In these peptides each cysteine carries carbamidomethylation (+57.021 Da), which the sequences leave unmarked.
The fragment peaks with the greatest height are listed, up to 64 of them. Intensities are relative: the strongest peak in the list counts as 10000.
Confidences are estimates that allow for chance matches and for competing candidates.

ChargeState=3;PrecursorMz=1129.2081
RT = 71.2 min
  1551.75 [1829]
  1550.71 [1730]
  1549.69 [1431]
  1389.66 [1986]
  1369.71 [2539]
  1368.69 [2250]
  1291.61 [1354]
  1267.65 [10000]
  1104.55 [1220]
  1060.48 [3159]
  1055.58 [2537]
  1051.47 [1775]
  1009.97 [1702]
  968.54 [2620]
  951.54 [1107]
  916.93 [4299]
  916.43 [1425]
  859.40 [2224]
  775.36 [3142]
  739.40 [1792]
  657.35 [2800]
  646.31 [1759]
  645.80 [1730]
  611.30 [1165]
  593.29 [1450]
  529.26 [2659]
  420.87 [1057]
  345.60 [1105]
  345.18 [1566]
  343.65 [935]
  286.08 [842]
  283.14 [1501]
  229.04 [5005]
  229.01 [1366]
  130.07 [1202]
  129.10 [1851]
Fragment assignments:
345.18,y4
529.26,y6 +PS
657.35,y7 +K
968.54,y10 +PTI
1055.58,y11 +S
1267.65,y13 +PD
1368.69,y14 +T
1104.55,b9
645.80,b11++ +GE
1389.66,b12 +V
1549.69,b13 +C
775.36,b13++
859.40,b15++ +PA
916.43,b16++ +N
1051.47,b18-NH3++
283.14,int(PAN)
611.30,int(PDSPTI)
646.31,b11++ 13C
1550.71,b13 13C
Peptide: KAFQYVETHGEVCPANWTPDSPTIKPSPAAS
P(correct): 0.90
Elemental formula: C151H225N39O48S | Precursor mass error: -1.8 ppm | Share of listed intensity explained: 58% | Bonds covered: 13 of 30 | From protein: Thioredoxin-dependent peroxide reductase, mitochondrial (PRDX3, P30048) | Neutral mass: 3384.602 Da

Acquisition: The sample analysed here came from Homo sapiens. Sample details: material: frontal cortex; clinical group: Alzheimer's disease. Cleaved with Lys-N. Fragmentation was carried out by HCD, with Orbitrap Eclipse as the instrument.